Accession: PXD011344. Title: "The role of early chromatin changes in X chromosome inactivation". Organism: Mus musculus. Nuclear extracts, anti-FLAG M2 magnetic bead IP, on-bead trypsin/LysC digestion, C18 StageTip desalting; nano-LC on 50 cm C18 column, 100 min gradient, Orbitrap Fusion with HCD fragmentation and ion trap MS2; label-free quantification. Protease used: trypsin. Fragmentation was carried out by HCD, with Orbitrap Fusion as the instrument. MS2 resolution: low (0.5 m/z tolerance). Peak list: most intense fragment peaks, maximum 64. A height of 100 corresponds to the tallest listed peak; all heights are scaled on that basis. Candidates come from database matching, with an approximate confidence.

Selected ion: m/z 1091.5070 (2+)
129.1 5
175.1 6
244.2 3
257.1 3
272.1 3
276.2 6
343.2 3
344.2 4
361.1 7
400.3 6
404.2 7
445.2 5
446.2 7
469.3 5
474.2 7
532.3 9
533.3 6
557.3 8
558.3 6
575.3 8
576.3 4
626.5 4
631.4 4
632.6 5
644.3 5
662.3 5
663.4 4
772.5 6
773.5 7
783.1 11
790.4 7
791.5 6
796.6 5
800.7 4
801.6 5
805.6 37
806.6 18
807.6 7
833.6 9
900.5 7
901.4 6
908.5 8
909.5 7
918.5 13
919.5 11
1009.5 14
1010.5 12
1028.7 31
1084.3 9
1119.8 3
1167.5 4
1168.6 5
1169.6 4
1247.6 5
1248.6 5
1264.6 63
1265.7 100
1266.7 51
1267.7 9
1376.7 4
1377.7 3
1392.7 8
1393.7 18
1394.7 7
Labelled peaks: 175.1 is y1+; 276.2 is y2+; 343.2 is b4-H2O+; 344.2 is b4-NH3+; 361.1 is b4+; 404.2 is y3+; 446.2 is a5+; 474.2 is b5+; 532.3 is y4+; 557.3 is b6-H2O+; 575.3 is b6+; 576.3 is b6+ isotope; 631.4 is y5+; 644.3 is b7-H2O+; 662.3 is b7+; 772.5 is b8-H2O+; 773.5 is b8-NH3+; 790.4 is b8+; 805.6 is y7+; 806.6 is y7+ isotope; 900.5 is b9-H2O+; 908.5 is y8+; 918.5 is b9+; 1009.5 is y9+; 1167.5 is y11+; 1247.6 is y12-NH3+; 1264.6 is y12+; 1377.7 is b14+; 1392.7 is y13+
Best match: ASSDLTSQQPSATCSSVQQTR 99%
Modifications: none; Molecular formula: C85H144N28O37S; Backbone bonds with an ion: 15 of 20; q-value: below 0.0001